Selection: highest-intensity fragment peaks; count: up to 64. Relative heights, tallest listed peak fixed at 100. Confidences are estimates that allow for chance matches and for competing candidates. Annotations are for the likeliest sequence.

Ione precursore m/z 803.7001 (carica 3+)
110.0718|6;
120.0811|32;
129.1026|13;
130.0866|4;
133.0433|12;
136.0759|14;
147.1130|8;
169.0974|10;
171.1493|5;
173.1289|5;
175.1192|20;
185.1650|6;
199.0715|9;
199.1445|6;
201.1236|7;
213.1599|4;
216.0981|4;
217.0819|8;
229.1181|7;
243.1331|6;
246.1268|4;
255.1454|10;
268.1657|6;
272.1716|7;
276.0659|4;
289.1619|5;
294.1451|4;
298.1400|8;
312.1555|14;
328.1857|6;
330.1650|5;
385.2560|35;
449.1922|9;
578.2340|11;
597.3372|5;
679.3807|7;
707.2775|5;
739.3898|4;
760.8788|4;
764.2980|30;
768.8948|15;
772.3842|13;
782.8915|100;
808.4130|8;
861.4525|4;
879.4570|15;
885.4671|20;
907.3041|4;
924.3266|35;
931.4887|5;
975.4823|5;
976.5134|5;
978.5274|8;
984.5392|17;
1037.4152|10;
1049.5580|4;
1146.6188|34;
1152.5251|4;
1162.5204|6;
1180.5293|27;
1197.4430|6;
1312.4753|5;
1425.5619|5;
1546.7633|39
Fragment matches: 175.1192 -> y1 +R | 289.1619 -> y2 +N | 449.1922 -> y3 +C(+57.02) | 578.2340 -> y4 +E | 707.2775 -> y5 +E | 764.2980 -> y6 +G | 924.3266 -> y7 +C(+57.02) | 1037.4152 -> y8 +L | 1197.4430 -> y9 +C(+57.02) | 1312.4753 -> y10 +D | 1425.5619 -> y11 +L | 772.3842 -> b8 | 885.4671 -> b9 +I | 984.5392 -> b10 +V | 907.3041 -> y7-NH3 | 328.1857 -> internal VDI | 133.0433 -> C(cam) immonium
Plausible peptides:
#1 KVSADGVDIVLDC(+57.02)LC(+57.02)GEEC(+57.02)NR, probability 0.99
Modifications: carbamidomethylation on C13, carbamidomethylation on C15 and carbamidomethylation on C19
Molecular formula: C96H161N29O37S3
Calculated mass: 2408.0770 Da
Mass error: +0.6 ppm
Stretches of unproven order: K1-D8

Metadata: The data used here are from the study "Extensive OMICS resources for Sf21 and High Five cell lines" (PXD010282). Organisms in this study: Spodoptera frugiperda and Trichoplusia ni. Experimental condition: strain: Sf21; material: cells; extract: tryptic peptides, high pH reversed-phase prefractionated; method: MaxQuant Andromeda peak list, HCD FTMS. The digestion used trypsin. The peak lists were processed by MaxQuant, which moves fragments of known charge to their 1+ m/z.